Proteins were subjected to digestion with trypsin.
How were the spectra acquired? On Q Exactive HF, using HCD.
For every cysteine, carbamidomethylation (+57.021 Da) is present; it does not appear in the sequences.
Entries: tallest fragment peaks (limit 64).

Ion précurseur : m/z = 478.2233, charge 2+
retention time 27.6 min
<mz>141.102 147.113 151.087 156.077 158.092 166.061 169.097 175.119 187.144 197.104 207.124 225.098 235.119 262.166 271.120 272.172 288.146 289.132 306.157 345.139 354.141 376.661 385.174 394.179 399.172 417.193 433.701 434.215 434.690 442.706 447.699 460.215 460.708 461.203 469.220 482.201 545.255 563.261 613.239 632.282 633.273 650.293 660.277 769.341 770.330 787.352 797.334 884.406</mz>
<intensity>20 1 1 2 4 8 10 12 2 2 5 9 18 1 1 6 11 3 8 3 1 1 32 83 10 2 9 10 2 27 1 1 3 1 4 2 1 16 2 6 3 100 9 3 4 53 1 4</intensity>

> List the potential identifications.
APHSEQMR (prob. 99%)

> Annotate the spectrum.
[(141.102, "a2"), (151.087, "b2-H2O"), (158.092, "y1-NH3"), (169.097, "b2"), (175.119, "y1"), (197.104, "HS-CO internal"), (207.124, "PH-CO internal"), (225.098, "HS internal"), (235.119, "PH internal"), (288.146, "b3-H2O"), (289.132, "y2-NH3"), (306.157, "b3"), (345.139, "SEQ internal"), (354.141, "HSE internal"), (385.174, "y6-H2O²⁺"), (394.179, "y6²⁺"), (417.193, "y3-NH3"), (433.701, "y7-H2O²⁺"), (434.215, "y3"), (442.706, "y7²⁺"), (469.220, "parent-H2O²⁺"), (482.201, "HSEQ internal"), (545.255, "y4-H2O"), (563.261, "y4"), (632.282, "b6-H2O"), (650.293, "b6"), (769.341, "y6-H2O"), (770.330, "y6-NH3"), (787.352, "y6"), (884.406, "y7")]

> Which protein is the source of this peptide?
Apolipoprotein A-I (Apoa1, Q00623), residues 187 to 194.